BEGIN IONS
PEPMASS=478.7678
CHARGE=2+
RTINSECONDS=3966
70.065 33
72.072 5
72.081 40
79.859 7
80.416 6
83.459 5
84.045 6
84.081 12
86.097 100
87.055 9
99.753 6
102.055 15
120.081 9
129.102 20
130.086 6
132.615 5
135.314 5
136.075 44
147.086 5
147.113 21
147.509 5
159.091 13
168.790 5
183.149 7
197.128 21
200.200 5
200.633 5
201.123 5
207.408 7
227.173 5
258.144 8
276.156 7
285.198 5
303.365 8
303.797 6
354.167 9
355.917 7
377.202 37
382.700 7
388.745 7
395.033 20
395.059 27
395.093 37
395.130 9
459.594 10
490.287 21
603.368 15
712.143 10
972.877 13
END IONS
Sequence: [Gln->pyro-Glu]-QLELITEK (high, 99%)
Modifications: cyclisation to pyroglutamate on the N-terminus | Formula: C43H73N9O15 | Monoisotopic mass: 955.5226 Da | Precursor mass error: -1.6 ppm | Intensity explained: 43% | Backbone bonds with an ion: 5 of 7 | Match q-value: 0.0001 | Measured neutral mass: 955.521 Da
Labelled peaks: 86.10 Imm-L/I, 377.20 y3, 197.13 a2, 147.11 y1, 490.29 y4, 129.10 y1-18, 102.06 Imm-E, 603.37 y5, 84.08 Imm-K-17, 354.17 b3, 258.14 y2-18, 276.16 y2, 130.09 y1-17, 84.05 a1

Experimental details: Source organism: Schistosoma mansoni. Sample conditions: material: esophageal fragment of adult worm; time: adult, 45 days after mouse infection. The protein sample was treated with trypsin for digestion. The instrument was Q Exactive HF.